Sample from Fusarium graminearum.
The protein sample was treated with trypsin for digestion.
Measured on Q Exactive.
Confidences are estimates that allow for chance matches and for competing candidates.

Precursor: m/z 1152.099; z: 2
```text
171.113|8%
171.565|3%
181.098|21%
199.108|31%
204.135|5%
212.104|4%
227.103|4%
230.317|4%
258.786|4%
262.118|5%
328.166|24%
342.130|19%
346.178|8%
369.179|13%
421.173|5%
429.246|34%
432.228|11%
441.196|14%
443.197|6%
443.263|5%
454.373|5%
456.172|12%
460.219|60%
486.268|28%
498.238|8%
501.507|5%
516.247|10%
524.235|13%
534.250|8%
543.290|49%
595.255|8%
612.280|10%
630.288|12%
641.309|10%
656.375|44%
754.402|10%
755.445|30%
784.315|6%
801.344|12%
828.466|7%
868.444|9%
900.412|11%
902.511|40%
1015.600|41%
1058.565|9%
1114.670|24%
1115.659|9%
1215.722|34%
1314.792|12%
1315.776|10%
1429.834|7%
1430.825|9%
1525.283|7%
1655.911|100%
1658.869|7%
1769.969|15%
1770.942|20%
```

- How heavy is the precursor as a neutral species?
  From (m/z − 1.00728) × 2 we get 2302.183 Da.

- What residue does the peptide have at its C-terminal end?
  That is lysine (K).

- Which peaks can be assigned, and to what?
  204.14 [y2 +GK], 429.25 [y5 +PGA], 486.27 [y6 +G], 543.29 [y7 +G], 656.38 [y8 +L], 755.45 [y9 +V], 902.51 [y10 +F], 1015.60 [y11 +I], 1114.67 [y12 +V], 1215.72 [y13 +T], 1314.79 [y14 +V], 1655.91 [y17 +PED], 828.47 [y17^2], 1769.97 [y18 +N], 369.18 [b4-H2O], 516.25 [b5-H2O], 630.29 [b6-H2O], 171.11 [int LG], 181.10 [int TP-H2O], 199.11 [int TP], 212.10 [int NP], 227.10 [int PE], 262.12 [int FN], 328.17 [int PTF-H2O], 342.13 [int PED], 346.18 [int PTF], 456.17 [int NPED], 460.22 [int PTFN]

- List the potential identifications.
  STPTFNPEDVTVIFVLGGPGAGK
ID confidence: 99%

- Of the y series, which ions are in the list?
  y2, y5, y6, y7, y8, y9, y10, y11, y12, y13, y14, y17 and y18.

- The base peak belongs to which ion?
  Ion: y17. m/z: 1655.911. Corresponds to the last 17 residues (PEDVTVIFVLGGPGAGK), charge 1+.

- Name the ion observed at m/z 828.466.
  Peak at m/z 828.466, assigned y17^2: the last 17 residues (PEDVTVIFVLGGPGAGK), charge 2+.

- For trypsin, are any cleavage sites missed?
  None present.